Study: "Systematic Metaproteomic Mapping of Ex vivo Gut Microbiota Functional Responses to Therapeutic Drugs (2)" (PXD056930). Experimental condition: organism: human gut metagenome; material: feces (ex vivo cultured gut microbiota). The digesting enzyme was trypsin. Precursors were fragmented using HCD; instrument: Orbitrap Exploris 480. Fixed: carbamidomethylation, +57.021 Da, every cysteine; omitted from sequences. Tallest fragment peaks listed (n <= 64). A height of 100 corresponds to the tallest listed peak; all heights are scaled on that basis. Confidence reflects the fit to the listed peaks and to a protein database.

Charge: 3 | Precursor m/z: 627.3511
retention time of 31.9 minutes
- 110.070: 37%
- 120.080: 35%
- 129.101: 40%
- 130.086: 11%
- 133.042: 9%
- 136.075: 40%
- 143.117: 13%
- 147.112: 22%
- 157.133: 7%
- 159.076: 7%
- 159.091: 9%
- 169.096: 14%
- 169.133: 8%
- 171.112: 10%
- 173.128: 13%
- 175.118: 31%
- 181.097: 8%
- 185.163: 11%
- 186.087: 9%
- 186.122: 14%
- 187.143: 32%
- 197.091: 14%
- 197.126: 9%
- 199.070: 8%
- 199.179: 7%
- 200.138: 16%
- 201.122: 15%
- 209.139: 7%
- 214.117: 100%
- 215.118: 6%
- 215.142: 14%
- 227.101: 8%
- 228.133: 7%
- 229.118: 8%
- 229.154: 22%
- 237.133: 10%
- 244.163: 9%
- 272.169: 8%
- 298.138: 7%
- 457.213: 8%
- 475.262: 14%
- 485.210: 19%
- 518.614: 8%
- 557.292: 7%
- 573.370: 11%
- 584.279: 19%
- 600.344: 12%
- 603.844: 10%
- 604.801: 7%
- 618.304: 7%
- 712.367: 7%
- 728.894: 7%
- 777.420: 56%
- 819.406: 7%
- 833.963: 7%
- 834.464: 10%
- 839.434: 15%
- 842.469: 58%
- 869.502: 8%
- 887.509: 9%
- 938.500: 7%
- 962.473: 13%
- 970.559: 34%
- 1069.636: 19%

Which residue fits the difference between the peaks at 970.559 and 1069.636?
Gap: 99.077 | Match: valine (V) | Residue mass: 99.068

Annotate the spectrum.
- 214.12: b2
- 842.47: y8
- 777.42: y14^2
- 136.08: imm Y
- 110.07: imm H
- 970.56: y9
- 175.12: y1
- 584.28: internal PSYHV
- 485.21: internal PSYH
- 1069.64: y10
- 200.14: internal NI-CO
- 201.12: internal IS
- 197.09: b2-NH3
- 186.12: a2
- 173.13: internal IS-CO
- 573.37: y5
- 603.84: y11^2
- 834.46: y15^2 M+1
- 237.13: internal HV
- 518.61: y14^3
- 728.89: y13^2
- 833.96: y15^2
- 228.13: internal NI
- 209.14: internal HV-CO

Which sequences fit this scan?
- VNIPSYHVKPGDVISVR, 99%